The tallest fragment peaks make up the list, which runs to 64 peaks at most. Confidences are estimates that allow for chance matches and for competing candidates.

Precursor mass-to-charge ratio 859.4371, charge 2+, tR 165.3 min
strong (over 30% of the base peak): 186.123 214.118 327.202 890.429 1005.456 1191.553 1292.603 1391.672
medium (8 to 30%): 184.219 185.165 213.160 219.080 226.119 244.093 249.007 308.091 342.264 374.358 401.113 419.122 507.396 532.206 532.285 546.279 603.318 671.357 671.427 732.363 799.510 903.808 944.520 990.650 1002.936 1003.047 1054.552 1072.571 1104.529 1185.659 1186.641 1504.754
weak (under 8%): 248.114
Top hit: NVLVTSVDNVMNWAR 0.99
Molecular formula: C74H120N22O23S | Theoretical neutral mass: 1716.8617 Da | Error: -1.2 ppm | Explained intensity: 61% | Cleavages seen: 8 of 14 | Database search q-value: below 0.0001 | Protein match: NADH-quinone oxidoreductase subunit B (nuoB, Q8KEC2) | Protein positions: 12-26 | Species: Chlorobaculum tepidum | Measured neutral mass: 1716.860 Da
Fragment ions: 1292.603: y11; 214.118: b2; 186.123: a2; 327.202: b3; 1391.672: y12; 1005.456: y8; 1191.553: y10; 890.429: y7; 1504.754: y13; 1104.529: y9; 185.165: int VL-CO; 213.160: int VL; 546.279: y4

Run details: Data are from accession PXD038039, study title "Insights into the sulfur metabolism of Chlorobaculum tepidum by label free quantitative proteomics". Sample from Chlorobaculum tepidum TLS. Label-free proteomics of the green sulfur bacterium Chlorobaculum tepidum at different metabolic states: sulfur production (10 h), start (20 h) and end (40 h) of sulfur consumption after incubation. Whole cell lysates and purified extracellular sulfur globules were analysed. Sample details: material: whole cell lysate; time: 20 hours post incubation. Proteolysis was carried out with trypsin. Acquired with HCD fragmentation.